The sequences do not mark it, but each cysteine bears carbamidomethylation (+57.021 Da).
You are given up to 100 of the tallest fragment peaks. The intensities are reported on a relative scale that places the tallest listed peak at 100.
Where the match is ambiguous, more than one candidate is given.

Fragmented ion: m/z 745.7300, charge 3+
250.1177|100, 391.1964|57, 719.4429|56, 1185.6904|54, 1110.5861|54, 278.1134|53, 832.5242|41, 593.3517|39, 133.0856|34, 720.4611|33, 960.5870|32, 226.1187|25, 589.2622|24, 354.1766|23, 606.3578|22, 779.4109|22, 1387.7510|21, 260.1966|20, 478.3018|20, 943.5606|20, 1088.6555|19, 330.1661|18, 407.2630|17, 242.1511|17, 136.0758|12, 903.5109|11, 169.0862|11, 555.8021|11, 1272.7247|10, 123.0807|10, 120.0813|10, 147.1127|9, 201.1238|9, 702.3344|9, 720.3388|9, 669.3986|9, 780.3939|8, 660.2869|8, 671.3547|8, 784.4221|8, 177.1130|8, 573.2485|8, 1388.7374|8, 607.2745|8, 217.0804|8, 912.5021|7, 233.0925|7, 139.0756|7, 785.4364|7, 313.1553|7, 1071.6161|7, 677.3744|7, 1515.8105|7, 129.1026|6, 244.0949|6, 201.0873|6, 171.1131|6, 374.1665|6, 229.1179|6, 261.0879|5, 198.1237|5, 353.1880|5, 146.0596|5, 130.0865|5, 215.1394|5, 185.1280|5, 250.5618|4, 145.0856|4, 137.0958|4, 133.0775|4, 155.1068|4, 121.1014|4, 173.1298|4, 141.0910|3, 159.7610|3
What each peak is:
147.11: y1 +K
260.20: y2 +L
407.26: y3 +F
478.30: y4 +A
606.36: y5 +Q
719.44: y6 +L
832.52: y7 +L
960.59: y8 +Q
1088.66: y9 +Q
1185.69: y10 +P
593.35: y10++
1272.72: y11 +S
1387.75: y12 +D
1515.81: y13 +Q
278.11: b2 +NY
391.20: b3 +I
607.27: b5 +SE
129.10: y1-H2O
130.09: y1-NH3
943.56: y8-NH3
1071.62: y9-NH3
261.09: b2-NH3
374.17: b3-NH3
589.26: b5-H2O
702.33: b6-H2O
250.12: a2
173.13: IS-CO internal
198.12: PQ-CO internal
201.12: IS internal
217.08: SE internal
226.12: PQ internal
242.15: IQ internal
330.17: ISE internal
354.18: PQQ internal
120.08: imm F
136.08: imm Y
Peptide: NYISEIQDSPQQLLQAFLK
P(correct): 99%
PTMs: none
Calculated monoisotopic mass: 2234.1583 Da
Mass error: +4.4 ppm
Share of listed intensity explained: 68%
Protein match: Cytoplasmic dynein 2 heavy chain 1 (DYNC2H1, Q8NCM8)
Position in protein: 405-423
Organism: Homo sapiens
Measured neutral mass: 2234.168 Da

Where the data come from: organism=Homo sapiens. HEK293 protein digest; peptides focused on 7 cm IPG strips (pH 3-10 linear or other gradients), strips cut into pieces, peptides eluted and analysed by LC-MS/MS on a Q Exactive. Conditions of this sample: run type: fraction series; strain: HEK293; material: cells; fraction: 08. Digestion was done with trypsin. Precursor fragmentation: HCD.